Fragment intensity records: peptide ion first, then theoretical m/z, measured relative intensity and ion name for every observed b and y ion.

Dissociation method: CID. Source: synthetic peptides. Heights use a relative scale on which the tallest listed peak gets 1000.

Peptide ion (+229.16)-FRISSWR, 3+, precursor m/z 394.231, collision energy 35
175.119=378 <y1>
267.173=919 <b2^2>
323.716=54 <b3^2>
324.677=27 <y5^2>
361.198=324 <y2>
367.232=81 <b4^2>
377.239=297 <b1>
402.727=81 <y6^2>
410.748=459 <b5^2>
448.230=648 <y3>
503.787=648 <b6^2>
533.340=27 <b2>
535.262=1000 <y4>
648.346=378 <y5>
820.488=54 <b5>

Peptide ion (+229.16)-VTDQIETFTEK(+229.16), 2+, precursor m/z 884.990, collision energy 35
329.239=140 <b1>
376.276=550 <y1>
430.286=90 <b2>
505.318=80 <y2>
545.313=1000 <b3>
606.366=220 <y3>
612.837=10 <y8^2>
670.351=10 <y9^2>
673.372=340 <b4>
720.875=10 <y10^2>
753.434=210 <y4>
786.456=260 <b5>
854.482=680 <y5>
915.498=290 <b6>
983.525=410 <y6>
1016.546=120 <b7>
1096.609=230 <y7>
1163.615=110 <b8>
1224.667=580 <y8>
1264.662=60 <b9>
1339.694=130 <y9>
1393.705=180 <b10>
1440.742=300 <y10>

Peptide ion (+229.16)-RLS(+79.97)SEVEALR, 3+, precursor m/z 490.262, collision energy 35
175.119=210 <y1>
193.639=150 <b1^2>
250.181=50 <b2^2>
288.203=40 <y2>
294.179=140 <y5^2>
333.681=160 <b3^2>
358.701=40 <y6^2>
359.240=400 <y3>
377.197=370 <b4^2>
386.271=40 <b1>
402.217=30 <y7^2>
441.718=1000 <b5^2>
499.355=20 <b2>
542.258=310 <y9^2>
555.773=240 <b7^2>
587.351=620 <y5>
591.292=470 <b8^2>
647.834=200 <b9^2>
716.394=140 <y6>
803.426=360 <y7>
1083.508=10 <y9>

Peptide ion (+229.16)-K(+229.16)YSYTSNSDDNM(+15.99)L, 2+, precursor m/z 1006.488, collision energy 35
393.180=10 <y3>
587.428=80 <b1>
594.837=20 <b6^2>
651.858=70 <b7^2>
695.374=60 <b8^2>
710.266=10 <y6>
750.491=60 <b2>
752.888=670 <b9^2>
810.401=1000 <b10^2>
824.309=10 <y7>
837.523=60 <b3>
867.423=530 <b11^2>
911.341=30 <y8>
940.940=240 <b12^2>
1101.635=100 <b5>
1188.667=50 <b6>
1302.709=80 <b7>
1389.741=30 <b8>
1425.547=10 <y12>
1504.768=50 <b9>
1619.795=40 <b10>
1733.838=20 <b11>

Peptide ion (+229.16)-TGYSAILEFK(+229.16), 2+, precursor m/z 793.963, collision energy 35
331.218=110 <b1>
376.276=240 <y1>
388.239=130 <b2>
523.344=1000 <y2>
551.303=290 <b3>
638.335=320 <b4>
652.387=450 <y3>
709.372=610 <b5>
765.471=720 <y4>
822.456=610 <b6>
878.555=350 <y5>
935.540=410 <b7>
949.592=260 <y6>
1036.624=460 <y7>
1064.583=640 <b8>
1199.687=90 <y8>
1211.651=160 <b9>
1256.709=250 <y9>

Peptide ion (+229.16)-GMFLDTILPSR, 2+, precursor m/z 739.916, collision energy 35
287.192=29 <b1>
359.204=88 <y3>
418.232=88 <b2>
472.288=59 <y4>
565.301=118 <b3>
678.385=88 <b4>
686.420=1000 <y6>
793.412=882 <b5>
801.446=59 <y7>
894.459=118 <b6>
914.531=59 <y8>
1007.543=206 <b7>
1061.599=118 <y9>
1120.627=265 <b8>
1192.639=29 <y10>
1304.712=29 <b10>

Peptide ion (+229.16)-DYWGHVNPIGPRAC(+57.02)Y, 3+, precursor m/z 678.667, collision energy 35
345.197=50 <b1>
444.714=680 <b5^2>
467.234=120 <y8^2>
494.248=240 <b6^2>
508.260=30 <b2>
524.256=30 <y9^2>
551.269=1000 <b7^2>
573.790=20 <y10^2>
599.796=150 <b8^2>
642.319=80 <y11^2>
656.338=310 <b9^2>
666.303=130 <y5>
694.340=50 <b3>
723.324=300 <y6>
751.361=410 <b4>
811.425=10 <b12^2>
836.408=80 <y7>
845.401=50 <y14^2>
846.944=40 <b13^2>
888.420=180 <b5>
926.959=20 <b14^2>
933.461=710 <y8>
987.489=60 <b6>
1047.504=470 <y9>
1101.531=50 <b7>
1146.572=80 <y10>

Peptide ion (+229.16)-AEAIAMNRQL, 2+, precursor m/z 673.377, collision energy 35
260.160=15 <y2>
301.207=147 <b1>
331.176=15 <y5^2>
416.262=44 <y3>
430.250=368 <b2>
501.287=323 <b3>
530.305=294 <y4>
543.800=1000 <b8^2>
607.829=515 <b9^2>
614.371=500 <b4>
661.345=118 <y5>
685.408=397 <b5>
732.382=323 <y6>
816.449=250 <b6>
845.466=177 <y7>
916.503=412 <y8>
930.492=147 <b7>
1045.546=235 <y9>
1086.593=29 <b8>

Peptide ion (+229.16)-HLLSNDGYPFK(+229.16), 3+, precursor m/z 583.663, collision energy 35
310.702=480 <y3^2>
376.276=80 <y1>
392.234=20 <y4^2>
455.253=40 <b6^2>
483.764=150 <b7^2>
523.344=100 <y2>
565.296=1000 <b8^2>
593.397=10 <b3>
613.822=20 <b9^2>
620.397=630 <y3>
687.356=20 <b10^2>
966.521=30 <b7>
1129.584=150 <b8>

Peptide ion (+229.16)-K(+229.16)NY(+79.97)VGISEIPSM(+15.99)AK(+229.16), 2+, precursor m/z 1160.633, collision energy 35
376.276=150 <y1>
447.313=70 <y2>
587.428=130 <b1>
594.348=20 <y3>
681.380=10 <y4>
688.886=20 <y11^2>
701.471=70 <b2>
715.378=160 <b8^2>
771.920=40 <b9^2>
778.433=670 <y5>
810.401=20 <y12^2>
820.447=20 <b10^2>
863.963=10 <b11^2>
867.423=40 <y13^2>
891.517=200 <y6>
937.480=30 <b12^2>
944.501=60 <b3>
972.999=80 <b13^2>
1020.560=60 <y7>
1043.569=320 <b4>
1100.591=110 <b5>
1107.592=200 <y8>
1213.675=220 <b6>
1220.676=40 <y9>
1277.697=120 <y10>
1376.766=30 <y11>
1429.749=230 <b8>
1542.833=1000 <b9>
1619.795=10 <y12>
1639.886=30 <b10>
1726.918=10 <b11>
1733.838=50 <y13>
1873.953=10 <b12>
1944.991=40 <b13>

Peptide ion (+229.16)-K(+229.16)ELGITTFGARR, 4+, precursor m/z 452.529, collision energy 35
175.119=80 <y1>
230.143=50 <y4^2>
294.218=30 <b1^2>
303.677=50 <y5^2>
354.201=30 <y6^2>
358.739=80 <b2^2>
402.257=20 <y3>
404.725=30 <y7^2>
407.563=10 <y11^3>
415.281=50 <b3^2>
443.792=250 <b4^2>
459.279=40 <y4>
461.267=10 <y8^2>
489.778=50 <y9^2>
500.334=120 <b5^2>
544.999=280 <b11^3>
546.320=170 <y10^2>
550.858=1000 <b6^2>
587.428=20 <b1>
601.381=170 <b7^2>
606.347=40 <y5>
610.841=40 <y11^2>
674.916=20 <b8^2>
703.426=30 <b9^2>
707.395=10 <y6>
738.945=40 <b10^2>